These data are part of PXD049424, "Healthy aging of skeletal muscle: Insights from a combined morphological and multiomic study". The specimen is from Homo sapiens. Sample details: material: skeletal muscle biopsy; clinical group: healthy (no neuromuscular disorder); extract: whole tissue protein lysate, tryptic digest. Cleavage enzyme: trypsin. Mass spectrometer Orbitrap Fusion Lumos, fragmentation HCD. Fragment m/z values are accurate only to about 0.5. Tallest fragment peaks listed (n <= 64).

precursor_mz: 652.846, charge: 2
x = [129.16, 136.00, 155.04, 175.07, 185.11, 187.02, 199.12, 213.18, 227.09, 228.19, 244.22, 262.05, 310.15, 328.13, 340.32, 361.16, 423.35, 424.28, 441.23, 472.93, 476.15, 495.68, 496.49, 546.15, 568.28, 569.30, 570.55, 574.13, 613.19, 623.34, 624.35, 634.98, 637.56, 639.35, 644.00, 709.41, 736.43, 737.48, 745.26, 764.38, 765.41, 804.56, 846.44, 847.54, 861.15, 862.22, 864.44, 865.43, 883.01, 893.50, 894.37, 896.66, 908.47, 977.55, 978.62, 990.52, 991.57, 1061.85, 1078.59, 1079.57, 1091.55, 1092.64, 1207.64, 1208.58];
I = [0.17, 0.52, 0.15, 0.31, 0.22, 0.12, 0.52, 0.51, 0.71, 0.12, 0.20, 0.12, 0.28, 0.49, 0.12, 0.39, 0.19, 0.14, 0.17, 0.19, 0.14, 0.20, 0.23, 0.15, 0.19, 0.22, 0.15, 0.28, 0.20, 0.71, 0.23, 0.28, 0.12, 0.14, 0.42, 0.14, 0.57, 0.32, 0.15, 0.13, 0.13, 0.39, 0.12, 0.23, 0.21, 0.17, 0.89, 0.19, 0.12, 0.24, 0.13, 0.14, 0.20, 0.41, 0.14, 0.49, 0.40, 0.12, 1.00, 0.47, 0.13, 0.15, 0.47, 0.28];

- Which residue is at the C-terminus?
  Residue: arginine (R).

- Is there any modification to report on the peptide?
  No, nothing to report.

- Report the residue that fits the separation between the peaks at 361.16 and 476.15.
  Between the peaks lies a gap of 114.99, matching aspartate (D), for which the residue mass is 115.03.

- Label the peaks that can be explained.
  1078.59  y9
864.44  y7
623.34  y5
227.09  b2
736.43  y6
199.12  a2
328.13  b3
1079.57  y9 13C
1207.64  y10
644.00  prec-H2O++
977.55  y8
361.16  y3
737.48  y6 13C
175.07  y1
310.15  b3-H2O
1208.58  y10 13C
624.35  y5 13C
569.30  b5
244.22  y2-H2O
865.43  y7 13C
441.23  b4
476.15  y4
978.62  y8 13C
846.44  y7-H2O
262.05  y2

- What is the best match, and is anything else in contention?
  PETLQIFDVSR
Reliability: near certain, 99%

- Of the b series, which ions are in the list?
  b2, b3, b4 and b5.

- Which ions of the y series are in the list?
  y1, y2, y3, y4, y5, y6, y7, y8, y9 and y10.